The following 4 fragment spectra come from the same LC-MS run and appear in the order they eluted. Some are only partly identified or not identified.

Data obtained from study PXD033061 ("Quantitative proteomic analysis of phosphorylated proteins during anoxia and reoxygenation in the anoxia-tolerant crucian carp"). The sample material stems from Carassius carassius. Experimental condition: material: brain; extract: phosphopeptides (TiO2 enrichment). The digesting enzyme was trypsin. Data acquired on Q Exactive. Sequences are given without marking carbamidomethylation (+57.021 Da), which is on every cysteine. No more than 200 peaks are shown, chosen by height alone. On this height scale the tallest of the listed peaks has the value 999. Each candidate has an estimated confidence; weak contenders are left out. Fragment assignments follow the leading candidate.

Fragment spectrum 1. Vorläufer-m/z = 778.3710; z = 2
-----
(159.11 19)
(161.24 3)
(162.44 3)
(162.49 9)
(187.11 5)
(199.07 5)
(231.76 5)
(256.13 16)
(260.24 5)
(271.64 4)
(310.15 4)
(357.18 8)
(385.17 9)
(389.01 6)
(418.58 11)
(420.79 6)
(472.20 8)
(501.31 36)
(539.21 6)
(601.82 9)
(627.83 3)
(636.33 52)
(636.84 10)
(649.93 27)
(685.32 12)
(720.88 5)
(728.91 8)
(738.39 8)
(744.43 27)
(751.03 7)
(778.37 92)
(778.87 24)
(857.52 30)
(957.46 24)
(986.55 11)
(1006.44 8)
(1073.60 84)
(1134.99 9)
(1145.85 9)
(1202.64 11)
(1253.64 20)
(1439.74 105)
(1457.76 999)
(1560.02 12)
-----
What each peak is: y5 501.31 | y7 744.43 | y8 857.52 | y9 986.55 | y10 1073.60 | y11 1202.64 | y11++ 601.82 | y12++ 685.32 | b2 187.11 | y12-H3PO4++ 636.33 | b3-H3PO4 256.13 | b4-H3PO4 385.17 | b5-H3PO4 472.20 | b9-H3PO4 957.46 | a2 159.11 | precursor++ 778.37 | y12-H3PO4++ isotope 636.84 | precursor++ isotope 778.87
Possible identities: {"SVS[+79.9663]ESELSRPGTVK": 0.98}

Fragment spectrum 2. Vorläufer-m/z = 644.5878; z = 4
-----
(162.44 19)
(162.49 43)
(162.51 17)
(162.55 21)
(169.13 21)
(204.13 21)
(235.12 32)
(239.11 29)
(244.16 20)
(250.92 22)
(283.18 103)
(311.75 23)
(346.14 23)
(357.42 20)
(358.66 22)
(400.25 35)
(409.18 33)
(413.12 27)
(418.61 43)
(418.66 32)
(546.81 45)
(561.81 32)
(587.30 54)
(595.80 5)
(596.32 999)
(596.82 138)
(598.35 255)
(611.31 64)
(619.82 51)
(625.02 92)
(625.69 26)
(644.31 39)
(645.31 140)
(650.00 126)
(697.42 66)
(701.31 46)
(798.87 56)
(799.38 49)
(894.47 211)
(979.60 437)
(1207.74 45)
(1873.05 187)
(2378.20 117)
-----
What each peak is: y2 204.13 | y4 400.25 | y6 598.35 | y7 697.42 | y18 1873.05 | y18+++ 625.02 | y23++++ 619.82 | b14++ 798.87 | a2 169.13 | int. PGK 283.18
Possible identities: {"VPHTST[+79.9663]PPRVSEVEPGKVPTPVGK": 0.40, "VPHTS[+79.9663]TPPRVSEVEPGKVPTPVGK": 0.25, "VPHT[+79.9663]STPPRVSEVEPGKVPTPVGK": 0.15, "VPHTSTPPRVS[+79.9663]EVEPGKVPTPVGK": 0.10}
Too few site-determining ions to place the modification firmly.

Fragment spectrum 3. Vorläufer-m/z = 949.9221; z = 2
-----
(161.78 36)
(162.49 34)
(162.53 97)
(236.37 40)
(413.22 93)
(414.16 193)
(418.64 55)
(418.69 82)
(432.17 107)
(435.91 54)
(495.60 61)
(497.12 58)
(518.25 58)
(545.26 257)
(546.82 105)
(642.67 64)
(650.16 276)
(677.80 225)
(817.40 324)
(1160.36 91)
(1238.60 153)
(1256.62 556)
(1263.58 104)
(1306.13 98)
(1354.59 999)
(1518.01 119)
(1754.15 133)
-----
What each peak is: y8 817.40 | y13 1354.59 | y13++ 677.80 | b5 432.17 | b6 545.26 | y13-H3PO4 1256.62 | b5-H2O 414.16
Possible identities: {"SSDAALPSVSS[+79.9663]PSSQAAEK": 0.40, "SSDAALPSVS[+79.9663]SPSSQAAEK": 0.10, "SSDAALPS[+79.9663]VSSPSSQAAEK": 0.05, "something else": 0.45}
Too few site-determining ions to place the modification firmly.

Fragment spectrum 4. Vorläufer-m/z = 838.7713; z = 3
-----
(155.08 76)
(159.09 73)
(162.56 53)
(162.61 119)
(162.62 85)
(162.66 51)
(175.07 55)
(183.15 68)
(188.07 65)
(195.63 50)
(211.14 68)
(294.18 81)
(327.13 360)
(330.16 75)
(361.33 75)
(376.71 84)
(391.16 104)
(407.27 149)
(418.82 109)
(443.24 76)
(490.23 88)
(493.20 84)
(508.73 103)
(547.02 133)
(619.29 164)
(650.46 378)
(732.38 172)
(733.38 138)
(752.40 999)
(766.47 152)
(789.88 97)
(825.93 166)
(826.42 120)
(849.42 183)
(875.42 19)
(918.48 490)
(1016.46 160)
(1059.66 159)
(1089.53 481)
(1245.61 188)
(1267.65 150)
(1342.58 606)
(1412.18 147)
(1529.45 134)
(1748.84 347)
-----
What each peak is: y7 752.40 | y7++ 376.71 | y9 1016.46 | y9++ 508.73 | y13 1342.58 | y17 1748.84 | b7 766.47 | b10 1059.66 | y9-H3PO4 918.48 | y17-H3PO4++ 825.93 | int. PG 155.08 | int. LP-CO 183.15 | int. LP 211.14 | int. PPV 294.18 | int. PGGD 327.13 | int. LSE 330.16 | int. LPPV 407.27
Possible identities: {"LLSELPLPPVLPGGDPS[+79.9663]PPQSPAR": 0.60, "something else": 0.40}